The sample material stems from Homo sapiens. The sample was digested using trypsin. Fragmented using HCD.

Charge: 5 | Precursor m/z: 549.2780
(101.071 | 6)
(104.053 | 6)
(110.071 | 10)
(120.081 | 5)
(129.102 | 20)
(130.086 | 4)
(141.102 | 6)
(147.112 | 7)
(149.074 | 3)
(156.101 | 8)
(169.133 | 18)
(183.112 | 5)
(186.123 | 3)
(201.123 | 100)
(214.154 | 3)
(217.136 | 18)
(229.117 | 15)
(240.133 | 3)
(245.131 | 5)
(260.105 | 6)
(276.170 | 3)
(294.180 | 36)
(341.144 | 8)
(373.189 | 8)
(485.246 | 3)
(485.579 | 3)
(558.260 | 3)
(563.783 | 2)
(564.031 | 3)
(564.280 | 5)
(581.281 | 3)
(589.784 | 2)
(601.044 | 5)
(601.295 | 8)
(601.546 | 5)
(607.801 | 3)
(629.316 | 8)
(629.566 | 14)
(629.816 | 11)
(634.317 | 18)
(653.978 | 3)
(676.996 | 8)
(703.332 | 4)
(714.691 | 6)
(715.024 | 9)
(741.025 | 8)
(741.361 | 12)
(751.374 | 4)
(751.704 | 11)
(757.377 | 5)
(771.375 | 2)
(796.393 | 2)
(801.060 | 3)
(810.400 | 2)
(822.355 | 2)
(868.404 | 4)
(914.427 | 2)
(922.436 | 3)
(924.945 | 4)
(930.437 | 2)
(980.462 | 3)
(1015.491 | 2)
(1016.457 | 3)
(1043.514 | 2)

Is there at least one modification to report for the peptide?
Negative.

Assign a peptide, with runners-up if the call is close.
DILMQIGKQEDEKVVNMHPQDFK
P(correct): 99%

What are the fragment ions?
imm(Q) = 101.07, imm(M) = 104.05, imm(H) = 110.07, imm(F) = 120.08, y1-H2O = 129.10, y1-NH3 = 130.09, y1 = 147.11, int. GK = 186.12, a2 = 201.12, int. LM-CO = 217.14, b2 = 229.12, int. LM = 245.13, int. MQ = 260.11, y2-H2O = 276.17, y2 = 294.18, int. PQD = 341.14, int. LMQ = 373.19, b5 = 601.30, y10++ = 607.80, y5 = 634.32, y17+++ = 677.00, y18+++ = 714.69, y18+++ isotope = 715.02, y19+++ = 757.38, y6 = 771.38, y20+++ = 801.06, y15++ = 922.44, y8 = 1016.46

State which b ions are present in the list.
b2 and b5.

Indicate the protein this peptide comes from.
Dimethyladenosine transferase 2, mitochondrial (TFB2M, Q9H5Q4), residues 349 to 371.